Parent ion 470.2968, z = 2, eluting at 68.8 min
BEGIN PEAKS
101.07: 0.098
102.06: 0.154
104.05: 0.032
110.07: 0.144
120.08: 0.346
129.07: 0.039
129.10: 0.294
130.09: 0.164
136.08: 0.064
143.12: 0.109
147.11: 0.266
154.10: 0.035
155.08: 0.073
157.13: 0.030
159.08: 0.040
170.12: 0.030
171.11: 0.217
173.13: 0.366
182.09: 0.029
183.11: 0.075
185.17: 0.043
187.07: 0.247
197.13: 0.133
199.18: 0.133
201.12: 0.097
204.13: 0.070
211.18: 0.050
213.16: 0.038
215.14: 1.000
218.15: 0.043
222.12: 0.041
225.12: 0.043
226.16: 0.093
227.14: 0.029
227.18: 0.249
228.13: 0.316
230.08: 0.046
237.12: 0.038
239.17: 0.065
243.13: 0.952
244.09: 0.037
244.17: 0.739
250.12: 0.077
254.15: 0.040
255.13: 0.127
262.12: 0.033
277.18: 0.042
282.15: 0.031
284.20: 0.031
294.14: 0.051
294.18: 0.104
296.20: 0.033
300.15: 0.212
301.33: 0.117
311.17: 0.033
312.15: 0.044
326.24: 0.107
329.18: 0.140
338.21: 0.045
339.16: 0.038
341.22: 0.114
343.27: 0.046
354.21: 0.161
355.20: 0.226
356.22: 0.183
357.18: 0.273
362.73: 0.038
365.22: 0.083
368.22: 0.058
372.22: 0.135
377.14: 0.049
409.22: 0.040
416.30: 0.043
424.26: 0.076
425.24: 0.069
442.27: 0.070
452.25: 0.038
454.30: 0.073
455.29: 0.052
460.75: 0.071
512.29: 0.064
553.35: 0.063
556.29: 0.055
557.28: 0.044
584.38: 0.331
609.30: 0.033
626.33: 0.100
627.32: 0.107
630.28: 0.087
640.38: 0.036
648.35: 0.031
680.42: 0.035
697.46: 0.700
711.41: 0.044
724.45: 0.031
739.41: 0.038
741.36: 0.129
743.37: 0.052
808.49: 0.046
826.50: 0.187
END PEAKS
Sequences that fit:
  LELLVQPK, probability 99%
Formula: C44H78N10O12; Theoretical neutral mass: 938.5801 Da; Error: -1.1 ppm; Share of listed intensity explained: 56%; Cleavages seen: 6 of 7; Neutral mass: 938.579 Da
Fragment annotation:
215.14 → a_2
243.13 → b_2
244.17 → y_2
697.46 → y_6
584.38 → y_5
228.13 → int(VQ)
129.10 → y_1-H2O
147.11 → y_1
227.18 → int(LL)
355.20 → y_3-NH3
826.50 → y_7
356.22 → b_3
130.09 → y_1-NH3
354.21 → y_3-H2O
102.06 → immonium E
372.22 → y_3
199.18 → int(LL-CO)
341.22 → int(LVQ)
326.24 → int(LLV)
101.07 → immonium Q
226.16 → y_2-H2O
454.30 → int(LLVQ)
455.29 → int(ELLV)
808.49 → y_7-H2O
338.21 → b_3-H2O
185.17 → int(LV-CO)
225.12 → b_2-H2O
213.16 → int(LV)
227.14 → y_2-NH3

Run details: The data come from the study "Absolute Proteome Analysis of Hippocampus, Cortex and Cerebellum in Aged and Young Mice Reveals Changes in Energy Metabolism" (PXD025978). In terms of species, the sample is from Mus musculus. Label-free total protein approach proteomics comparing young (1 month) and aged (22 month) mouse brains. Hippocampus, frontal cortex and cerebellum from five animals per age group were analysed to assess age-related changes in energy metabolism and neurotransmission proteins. Peptides were produced with trypsin as the protease. MS/MS on Q Exactive HF, fragmentation by HCD.